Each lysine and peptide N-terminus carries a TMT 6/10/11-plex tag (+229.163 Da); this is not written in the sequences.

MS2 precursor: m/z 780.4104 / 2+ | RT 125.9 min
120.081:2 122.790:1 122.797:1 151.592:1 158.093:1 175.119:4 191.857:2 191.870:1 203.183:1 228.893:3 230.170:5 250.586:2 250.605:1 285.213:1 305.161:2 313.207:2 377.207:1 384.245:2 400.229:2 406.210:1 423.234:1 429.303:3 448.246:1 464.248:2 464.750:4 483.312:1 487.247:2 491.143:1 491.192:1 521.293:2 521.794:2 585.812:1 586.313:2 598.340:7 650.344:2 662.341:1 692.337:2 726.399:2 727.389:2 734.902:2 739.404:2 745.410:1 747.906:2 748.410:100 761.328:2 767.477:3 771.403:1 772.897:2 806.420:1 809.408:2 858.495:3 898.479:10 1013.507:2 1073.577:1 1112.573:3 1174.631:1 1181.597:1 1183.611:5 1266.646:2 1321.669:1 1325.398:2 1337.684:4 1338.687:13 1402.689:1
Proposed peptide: M[+15.9949]AVDFLSQTFR [99%]
Mods: oxidation on M1
Elemental formula: C67[13C]4H111N16[15N]O20S
Precursor mass error: +2.9 ppm
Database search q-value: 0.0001
Species: Lacticaseibacillus rhamnosus
Measured neutral mass: 1558.806 Da
Order not fixed by the main ion series: L6-Q8, T9-F10
Marked peaks: 120.08 -> F immonium, 158.09 -> y_1-NH3+, 175.12 -> y_1+, 230.17 -> whole tag, 305.16 -> y_2-NH3+, 377.21 -> b_1+, 384.25 -> b_2-CH4SO+, 406.21 -> y_3-NH3+, 423.23 -> y_3+, 448.25 -> b_2+, 483.31 -> b_3-CH4SO+, 598.34 -> b_4-CH4SO+, 662.34 -> b_4+, 745.41 -> b_5-CH4SO+, 748.41 -> precursor-CH4SO++, 771.40 -> precursor-H2O++, 809.41 -> b_5+, 858.50 -> b_6-CH4SO+, 898.48 -> y_7+, 1013.51 -> y_8+, 1073.58 -> b_8-CH4SO+, 1112.57 -> y_9+, 1174.63 -> b_9-CH4SO+, 1183.61 -> y_10+

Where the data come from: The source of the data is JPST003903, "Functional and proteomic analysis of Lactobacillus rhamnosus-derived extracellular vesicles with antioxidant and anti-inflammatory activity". This one is from Lacticaseibacillus rhamnosus. Enzymatic digestion was performed using trypsin. Frag. method: HCD.